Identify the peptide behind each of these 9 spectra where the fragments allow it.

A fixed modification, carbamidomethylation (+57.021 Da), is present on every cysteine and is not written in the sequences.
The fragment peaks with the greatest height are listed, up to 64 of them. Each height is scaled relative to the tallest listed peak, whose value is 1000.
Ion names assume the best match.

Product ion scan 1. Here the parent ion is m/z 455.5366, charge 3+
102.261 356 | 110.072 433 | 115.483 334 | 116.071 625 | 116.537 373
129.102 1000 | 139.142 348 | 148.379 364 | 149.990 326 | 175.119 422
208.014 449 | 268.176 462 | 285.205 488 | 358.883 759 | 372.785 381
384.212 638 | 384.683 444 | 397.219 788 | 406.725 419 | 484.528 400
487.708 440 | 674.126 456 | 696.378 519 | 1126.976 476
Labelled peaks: no assignments
Candidates: unidentified

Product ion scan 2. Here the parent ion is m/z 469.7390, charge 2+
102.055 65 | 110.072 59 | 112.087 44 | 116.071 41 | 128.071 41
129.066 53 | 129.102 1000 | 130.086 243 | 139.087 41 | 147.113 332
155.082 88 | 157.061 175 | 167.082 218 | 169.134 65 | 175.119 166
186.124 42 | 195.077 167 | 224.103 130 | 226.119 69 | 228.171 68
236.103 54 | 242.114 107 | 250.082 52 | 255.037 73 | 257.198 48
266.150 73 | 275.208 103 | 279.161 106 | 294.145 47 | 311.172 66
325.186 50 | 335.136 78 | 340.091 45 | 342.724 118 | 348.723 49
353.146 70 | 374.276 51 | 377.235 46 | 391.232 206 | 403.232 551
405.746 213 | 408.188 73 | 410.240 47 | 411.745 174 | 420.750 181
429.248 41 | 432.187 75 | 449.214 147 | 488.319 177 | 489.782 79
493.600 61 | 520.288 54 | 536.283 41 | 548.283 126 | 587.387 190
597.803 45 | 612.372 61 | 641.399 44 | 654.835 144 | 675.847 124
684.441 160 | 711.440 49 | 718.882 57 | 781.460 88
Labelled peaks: y1 (147.113) | y3 (403.232) | y1-H2O (129.102) | y1-NH3 (130.086) | b3-H3PO4 (325.186) | p-H3PO4++ (420.750)
Candidates:
* QLT(+79.97)LQQK	99%
Chemical formula: C37H68N11O15P
Matched intensity: 31%
Protein's organism: Homo sapiens

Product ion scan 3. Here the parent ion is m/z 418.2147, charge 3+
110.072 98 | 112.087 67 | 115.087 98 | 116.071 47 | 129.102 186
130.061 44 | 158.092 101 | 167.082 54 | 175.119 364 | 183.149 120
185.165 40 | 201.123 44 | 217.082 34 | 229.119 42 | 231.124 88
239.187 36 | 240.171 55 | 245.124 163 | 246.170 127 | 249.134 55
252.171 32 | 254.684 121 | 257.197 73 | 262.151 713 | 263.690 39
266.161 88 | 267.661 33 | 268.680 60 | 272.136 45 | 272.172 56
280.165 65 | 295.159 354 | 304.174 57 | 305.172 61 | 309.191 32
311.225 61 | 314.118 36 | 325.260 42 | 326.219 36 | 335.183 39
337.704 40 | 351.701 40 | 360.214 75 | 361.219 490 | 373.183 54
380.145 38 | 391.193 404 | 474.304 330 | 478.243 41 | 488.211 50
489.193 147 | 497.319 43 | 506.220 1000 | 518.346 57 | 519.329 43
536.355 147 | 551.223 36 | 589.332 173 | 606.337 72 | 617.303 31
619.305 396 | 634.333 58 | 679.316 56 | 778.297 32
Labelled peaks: no assignments
Candidates: none found

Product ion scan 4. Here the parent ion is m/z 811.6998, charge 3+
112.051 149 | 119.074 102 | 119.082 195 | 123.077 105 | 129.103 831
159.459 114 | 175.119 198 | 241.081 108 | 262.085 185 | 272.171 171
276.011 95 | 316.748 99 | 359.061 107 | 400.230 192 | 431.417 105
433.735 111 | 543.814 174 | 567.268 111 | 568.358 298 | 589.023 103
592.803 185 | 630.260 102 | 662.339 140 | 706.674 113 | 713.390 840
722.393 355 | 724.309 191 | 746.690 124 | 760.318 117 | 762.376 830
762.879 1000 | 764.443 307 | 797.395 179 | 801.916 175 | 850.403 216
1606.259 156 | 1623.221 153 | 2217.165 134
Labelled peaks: no assignments
Candidates: unassigned

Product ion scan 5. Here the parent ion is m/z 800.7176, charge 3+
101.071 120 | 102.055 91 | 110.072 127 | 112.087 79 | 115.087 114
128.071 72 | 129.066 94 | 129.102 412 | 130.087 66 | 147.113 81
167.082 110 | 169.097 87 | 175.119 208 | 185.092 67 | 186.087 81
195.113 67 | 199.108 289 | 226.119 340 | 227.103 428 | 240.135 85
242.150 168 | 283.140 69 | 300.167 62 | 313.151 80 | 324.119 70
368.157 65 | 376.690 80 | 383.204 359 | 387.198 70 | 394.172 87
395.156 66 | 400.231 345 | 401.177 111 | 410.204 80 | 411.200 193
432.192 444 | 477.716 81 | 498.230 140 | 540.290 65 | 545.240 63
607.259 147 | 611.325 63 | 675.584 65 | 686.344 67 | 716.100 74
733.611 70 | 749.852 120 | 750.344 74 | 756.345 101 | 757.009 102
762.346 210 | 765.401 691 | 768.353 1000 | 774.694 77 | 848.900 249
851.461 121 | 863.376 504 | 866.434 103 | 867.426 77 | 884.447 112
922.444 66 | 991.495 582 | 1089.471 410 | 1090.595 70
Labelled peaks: no assignments
Candidates: no reliable match

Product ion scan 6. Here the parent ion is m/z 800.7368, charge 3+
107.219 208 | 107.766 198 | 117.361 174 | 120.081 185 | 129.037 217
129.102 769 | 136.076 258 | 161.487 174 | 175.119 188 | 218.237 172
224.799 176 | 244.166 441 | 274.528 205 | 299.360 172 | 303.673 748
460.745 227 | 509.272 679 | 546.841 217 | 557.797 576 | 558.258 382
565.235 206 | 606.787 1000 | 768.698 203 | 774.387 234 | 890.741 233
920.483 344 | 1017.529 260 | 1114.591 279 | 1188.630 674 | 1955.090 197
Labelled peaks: no assignments
Candidates: unassigned

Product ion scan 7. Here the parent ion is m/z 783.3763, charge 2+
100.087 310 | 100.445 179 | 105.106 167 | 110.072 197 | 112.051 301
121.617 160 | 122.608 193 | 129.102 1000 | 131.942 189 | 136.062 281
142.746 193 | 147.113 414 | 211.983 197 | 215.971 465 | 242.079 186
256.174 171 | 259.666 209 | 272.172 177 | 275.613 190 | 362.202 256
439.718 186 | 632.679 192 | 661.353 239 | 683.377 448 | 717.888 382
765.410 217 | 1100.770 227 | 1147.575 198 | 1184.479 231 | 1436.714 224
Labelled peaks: no assignments
Candidates: no peptide assigned

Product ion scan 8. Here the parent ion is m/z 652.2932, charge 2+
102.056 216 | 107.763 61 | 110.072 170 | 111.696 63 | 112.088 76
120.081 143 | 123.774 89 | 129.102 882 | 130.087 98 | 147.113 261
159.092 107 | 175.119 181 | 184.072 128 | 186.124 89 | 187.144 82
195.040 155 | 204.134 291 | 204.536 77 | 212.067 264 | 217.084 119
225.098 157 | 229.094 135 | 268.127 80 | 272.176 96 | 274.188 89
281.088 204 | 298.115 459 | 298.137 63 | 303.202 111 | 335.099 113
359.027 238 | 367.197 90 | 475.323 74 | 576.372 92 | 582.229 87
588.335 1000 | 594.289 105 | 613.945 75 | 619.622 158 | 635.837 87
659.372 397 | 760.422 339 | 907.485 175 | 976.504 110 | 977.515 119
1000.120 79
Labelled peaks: no assignments
Candidates: no confident match

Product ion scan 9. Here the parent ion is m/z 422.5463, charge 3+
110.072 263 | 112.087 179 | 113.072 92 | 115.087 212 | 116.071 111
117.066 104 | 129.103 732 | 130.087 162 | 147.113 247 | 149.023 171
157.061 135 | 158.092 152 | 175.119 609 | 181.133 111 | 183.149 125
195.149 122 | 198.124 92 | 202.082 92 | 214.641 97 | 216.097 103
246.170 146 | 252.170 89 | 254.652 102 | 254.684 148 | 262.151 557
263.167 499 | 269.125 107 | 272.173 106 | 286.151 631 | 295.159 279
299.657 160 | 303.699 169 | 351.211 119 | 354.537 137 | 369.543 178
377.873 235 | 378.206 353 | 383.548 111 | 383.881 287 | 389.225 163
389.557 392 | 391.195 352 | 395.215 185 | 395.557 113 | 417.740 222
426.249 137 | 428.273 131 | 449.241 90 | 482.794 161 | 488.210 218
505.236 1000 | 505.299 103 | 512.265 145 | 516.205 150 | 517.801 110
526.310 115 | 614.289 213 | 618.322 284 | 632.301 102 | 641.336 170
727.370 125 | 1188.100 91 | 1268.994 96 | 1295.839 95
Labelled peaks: no assignments
Candidates: unknown

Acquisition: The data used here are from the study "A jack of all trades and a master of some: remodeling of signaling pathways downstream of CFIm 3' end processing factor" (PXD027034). Species of origin: Homo sapiens. What were the spectra measured on? Q Exactive HF.